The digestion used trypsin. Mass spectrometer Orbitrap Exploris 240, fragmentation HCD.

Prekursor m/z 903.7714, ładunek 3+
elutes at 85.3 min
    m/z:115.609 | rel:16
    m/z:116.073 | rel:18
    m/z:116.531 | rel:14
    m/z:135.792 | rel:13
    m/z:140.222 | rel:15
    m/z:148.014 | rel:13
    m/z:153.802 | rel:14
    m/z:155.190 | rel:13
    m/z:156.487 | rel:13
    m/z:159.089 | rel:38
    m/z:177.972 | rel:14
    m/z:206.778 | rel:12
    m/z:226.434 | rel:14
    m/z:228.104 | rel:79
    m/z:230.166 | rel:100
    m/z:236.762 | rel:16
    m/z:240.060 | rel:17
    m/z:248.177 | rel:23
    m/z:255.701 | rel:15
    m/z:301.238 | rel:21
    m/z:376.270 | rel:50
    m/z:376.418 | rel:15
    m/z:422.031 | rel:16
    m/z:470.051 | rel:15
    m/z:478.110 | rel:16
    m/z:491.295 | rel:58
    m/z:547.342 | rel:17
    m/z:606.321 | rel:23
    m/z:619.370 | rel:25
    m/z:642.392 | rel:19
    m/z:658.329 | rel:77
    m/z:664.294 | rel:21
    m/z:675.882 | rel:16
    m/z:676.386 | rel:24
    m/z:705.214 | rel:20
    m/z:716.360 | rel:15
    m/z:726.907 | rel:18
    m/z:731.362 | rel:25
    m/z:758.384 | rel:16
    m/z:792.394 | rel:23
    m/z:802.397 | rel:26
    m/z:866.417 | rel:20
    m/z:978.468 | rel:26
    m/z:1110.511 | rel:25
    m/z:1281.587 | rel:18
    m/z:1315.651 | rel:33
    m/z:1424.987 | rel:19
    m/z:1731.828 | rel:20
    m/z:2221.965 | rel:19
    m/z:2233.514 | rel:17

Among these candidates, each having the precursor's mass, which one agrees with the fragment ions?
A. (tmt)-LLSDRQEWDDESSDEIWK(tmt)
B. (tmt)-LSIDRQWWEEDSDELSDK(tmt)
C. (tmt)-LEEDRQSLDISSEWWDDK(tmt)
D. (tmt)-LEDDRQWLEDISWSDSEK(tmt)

Best fit: C
Matching b and y ions: 1 for A, 2 for B, 11 for C and 1 for D.

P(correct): 99%
What each peak is: 159.089 [immonium W]; 230.166 [cleaved tag]; 376.270 [y1]; 491.295 [y2]; 606.321 [y3]; 658.329 [b9^2+]; 716.360 [b4]; 758.384 [b11^2+]; 792.394 [y4]; 866.417 [b13^2+]; 978.468 [y5]; 1110.511 [y16-H2O^2+]; 1281.587 [y8]; 1315.651 [b9]; 1731.828 [b13]